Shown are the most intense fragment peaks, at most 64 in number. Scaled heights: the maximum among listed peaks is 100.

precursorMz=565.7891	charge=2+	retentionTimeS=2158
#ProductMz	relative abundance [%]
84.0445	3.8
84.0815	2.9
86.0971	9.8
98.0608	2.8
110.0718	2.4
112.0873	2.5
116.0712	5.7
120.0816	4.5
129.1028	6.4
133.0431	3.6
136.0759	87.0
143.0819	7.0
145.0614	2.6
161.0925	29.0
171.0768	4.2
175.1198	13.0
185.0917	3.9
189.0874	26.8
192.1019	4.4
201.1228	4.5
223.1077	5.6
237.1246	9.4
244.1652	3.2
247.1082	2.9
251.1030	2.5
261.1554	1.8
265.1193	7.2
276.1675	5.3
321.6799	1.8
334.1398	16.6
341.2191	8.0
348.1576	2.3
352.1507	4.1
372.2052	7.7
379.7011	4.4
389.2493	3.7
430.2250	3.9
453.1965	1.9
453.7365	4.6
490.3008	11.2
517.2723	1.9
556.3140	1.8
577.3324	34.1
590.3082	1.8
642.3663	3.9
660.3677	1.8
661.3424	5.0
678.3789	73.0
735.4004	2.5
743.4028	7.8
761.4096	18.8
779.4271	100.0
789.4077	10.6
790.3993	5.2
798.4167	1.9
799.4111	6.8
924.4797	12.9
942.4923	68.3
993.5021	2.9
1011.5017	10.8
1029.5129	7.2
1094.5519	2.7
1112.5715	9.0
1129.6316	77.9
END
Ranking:
#1 TSYTTSTITR [very high, 99%]
Modified residues: none
Chemical formula: C47H79N13O19
Theoretical neutral mass: 1129.5615 Da
Error: +1.9 ppm
Intensity explained: 71%
Bond coverage: 9 of 9
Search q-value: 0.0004
Source protein: Prolow-density lipoprotein receptor-related protein 1 (LRP1, Q07954)
Species: Homo sapiens
Observed mass: 1129.564 Da
Interpreted peaks: y7 = 779.43, imm. Y = 136.08, y6 = 678.38, y8 = 942.49, y5 = 577.33, a2 = 161.09, b2 = 189.09, y7-18 = 761.41, b3-18 = 334.14, y1 = 175.12, y8-18 = 924.48, y4 = 490.30, y9-18 = 1011.50, imm. L/I = 86.10, internal YT-28 = 237.12, internal YT = 265.12, y9 = 1029.51, internal SY-28 = 223.11, y2 = 276.17, b2-18 = 171.08, b3 = 352.15, y3 = 389.25, internal YT-18 = 247.11, imm. R-17 = 112.09, internal SY = 251.10, b4 = 453.20, y6-18 = 660.37

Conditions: The sample derives from Homo sapiens. Experimental condition: extract: MHC class I immunoprecipitated peptides. A protease was not used on the sample before the peptides were measured. MS instrument: orbitrap.